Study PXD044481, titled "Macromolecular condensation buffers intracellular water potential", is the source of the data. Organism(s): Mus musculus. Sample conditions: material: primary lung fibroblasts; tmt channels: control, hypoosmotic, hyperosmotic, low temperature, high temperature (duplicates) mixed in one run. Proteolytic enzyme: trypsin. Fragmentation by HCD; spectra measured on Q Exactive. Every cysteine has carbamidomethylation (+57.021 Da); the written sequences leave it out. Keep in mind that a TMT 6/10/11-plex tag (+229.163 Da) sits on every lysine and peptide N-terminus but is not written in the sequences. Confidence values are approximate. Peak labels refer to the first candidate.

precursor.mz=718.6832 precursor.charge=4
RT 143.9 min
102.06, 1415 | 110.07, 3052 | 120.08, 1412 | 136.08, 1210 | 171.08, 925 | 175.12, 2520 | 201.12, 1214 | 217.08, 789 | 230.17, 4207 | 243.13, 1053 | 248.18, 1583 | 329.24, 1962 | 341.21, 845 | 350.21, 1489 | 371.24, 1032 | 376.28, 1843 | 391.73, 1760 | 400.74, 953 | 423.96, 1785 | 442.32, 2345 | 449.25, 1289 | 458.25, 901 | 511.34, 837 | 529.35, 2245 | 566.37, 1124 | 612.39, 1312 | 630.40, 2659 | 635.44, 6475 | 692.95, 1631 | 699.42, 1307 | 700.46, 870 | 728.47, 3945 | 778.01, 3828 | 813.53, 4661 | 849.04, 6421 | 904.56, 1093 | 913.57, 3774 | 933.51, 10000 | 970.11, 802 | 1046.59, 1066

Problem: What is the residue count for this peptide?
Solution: Number of residues: 21.

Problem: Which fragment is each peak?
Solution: y1 = 175.12; y3 = 371.24; y7^2 = 635.44; y7^3 = 423.96; y8^2 = 692.95; y9^2 = 728.47; y10^2 = 778.01; y11^2 = 813.53; y12^2 = 849.04; y12^3 = 566.37; y13^2 = 913.57; y14^2 = 970.11; b1 = 329.24; b2 = 442.32; b3 = 529.35; b4 = 630.40; b7 = 933.51; b8 = 1046.59; y13-H2O^2 = 904.56; b3-H2O = 511.34; b4-H2O = 612.39; b5-H2O = 699.42; LS internal = 201.12; TD internal = 217.08; LE internal = 243.13; Imm-E = 102.06; whole tag = 230.17

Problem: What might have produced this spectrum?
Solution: VLSTSTDLEAAVADALKKPVR
Estimated confidence: 99%

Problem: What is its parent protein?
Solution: CLIP-associating protein 1 (Clasp1, Q80TV8), residues 790 to 810.